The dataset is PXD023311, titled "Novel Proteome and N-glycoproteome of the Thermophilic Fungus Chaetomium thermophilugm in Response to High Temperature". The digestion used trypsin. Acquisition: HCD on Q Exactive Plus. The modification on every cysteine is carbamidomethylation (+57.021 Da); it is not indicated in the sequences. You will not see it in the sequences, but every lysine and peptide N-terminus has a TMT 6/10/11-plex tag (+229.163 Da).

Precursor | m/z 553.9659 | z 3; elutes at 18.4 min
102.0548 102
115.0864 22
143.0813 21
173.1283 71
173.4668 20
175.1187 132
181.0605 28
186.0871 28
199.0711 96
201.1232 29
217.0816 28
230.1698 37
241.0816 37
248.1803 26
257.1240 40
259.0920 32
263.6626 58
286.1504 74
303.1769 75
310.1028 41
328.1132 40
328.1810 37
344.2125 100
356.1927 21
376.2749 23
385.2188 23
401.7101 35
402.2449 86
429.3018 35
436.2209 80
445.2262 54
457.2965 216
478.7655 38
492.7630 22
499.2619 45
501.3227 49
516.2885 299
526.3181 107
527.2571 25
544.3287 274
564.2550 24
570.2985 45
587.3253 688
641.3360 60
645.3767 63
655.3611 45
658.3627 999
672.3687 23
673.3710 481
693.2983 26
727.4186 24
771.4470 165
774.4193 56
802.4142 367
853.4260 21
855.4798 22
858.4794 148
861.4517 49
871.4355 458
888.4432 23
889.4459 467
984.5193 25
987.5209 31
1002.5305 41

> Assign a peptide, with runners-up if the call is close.
NLSEESLAANVQR
Match probability: 0.99
Close rivals: -

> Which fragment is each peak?
y6 658.3627
y5 587.3253
b4 673.3710
b6 889.4459
b6-H2O 871.4355
b5 802.4142
y4 516.2885
b3 544.3287
b2 457.2965
y7 771.4470
y8 858.4794
y1 175.1187
b3-H2O 526.3181
Imm-E 102.0548
b1 344.2125
int SE-H2O 199.0711
y3 402.2449
y2 303.1769
y2-NH3 286.1504
int LS-CO 173.1283
a4 645.3767
y6-NH3 641.3360
a5 774.4193
a6 861.4517
b4-H2O 655.3611
y4-NH3 499.2619
y5-NH3 570.2985
b7 1002.5305
int AAN 257.1240
whole tag 230.1698
int EE-H2O 241.0816
a2 429.3018
int EE 259.0920
y9 987.5209
int LS 201.1232
int SE 217.0816
int AN 186.0871
b7-H2O 984.5193
y3-NH3 385.2188
int AA-CO 115.0864
int AA 143.0813
int AANV 356.1927